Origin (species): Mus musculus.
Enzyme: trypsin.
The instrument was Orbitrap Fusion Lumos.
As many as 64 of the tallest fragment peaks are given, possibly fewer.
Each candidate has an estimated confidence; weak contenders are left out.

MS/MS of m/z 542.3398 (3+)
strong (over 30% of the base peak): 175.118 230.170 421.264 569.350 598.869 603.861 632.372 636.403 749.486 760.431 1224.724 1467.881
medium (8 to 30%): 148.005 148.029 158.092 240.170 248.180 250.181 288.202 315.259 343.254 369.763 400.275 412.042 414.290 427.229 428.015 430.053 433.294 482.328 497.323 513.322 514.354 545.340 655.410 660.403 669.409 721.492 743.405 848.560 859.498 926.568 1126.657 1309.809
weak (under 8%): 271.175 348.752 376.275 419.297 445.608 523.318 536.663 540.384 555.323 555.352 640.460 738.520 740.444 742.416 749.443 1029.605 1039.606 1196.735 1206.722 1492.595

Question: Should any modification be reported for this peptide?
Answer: Yep: a TMT 6/10/11-plex tag on the N-terminus.

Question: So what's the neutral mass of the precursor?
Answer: With 1.00728 as the proton mass, (m/z − 1.00728) × 3 = 1623.998 Da.

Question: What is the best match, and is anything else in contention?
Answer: [TMT6plex]-LRPGIVQSGSIIR - 99%

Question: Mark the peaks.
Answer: y1-NH3 158.09; y1 175.12; intact tag 230.17; b2++ 250.18; y2-NH3 271.18; y2 288.20; a1 315.26; b1 343.25; b6++ 433.29; b2-NH3 482.33; b7++ 497.32; precursor-NH3+++ 536.66; y5 545.34; y11-NH3++ 555.32; b9++ 569.35; b10-H2O++ 603.86; y6 632.37; b4-NH3 636.40; b11-H2O++ 660.40; b11++ 669.41; y7-H2O 742.42; y7-NH3 743.41; b5-NH3 749.49; y7 760.43; b6-NH3 848.56; y8 859.50; y10 1029.61; y11 1126.66; a10 1196.74; b10-H2O 1206.72; b10 1224.72

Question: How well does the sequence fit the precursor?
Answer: Using the theoretical m/z of 542.3402, one obtains an error of -0.7 ppm.

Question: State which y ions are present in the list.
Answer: y1, y2, y5, y6, y7, y8, y10 and y11.

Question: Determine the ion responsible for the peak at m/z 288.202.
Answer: At m/z 288.202: y2, corresponding to the last 2 residues (IR), charge 1+.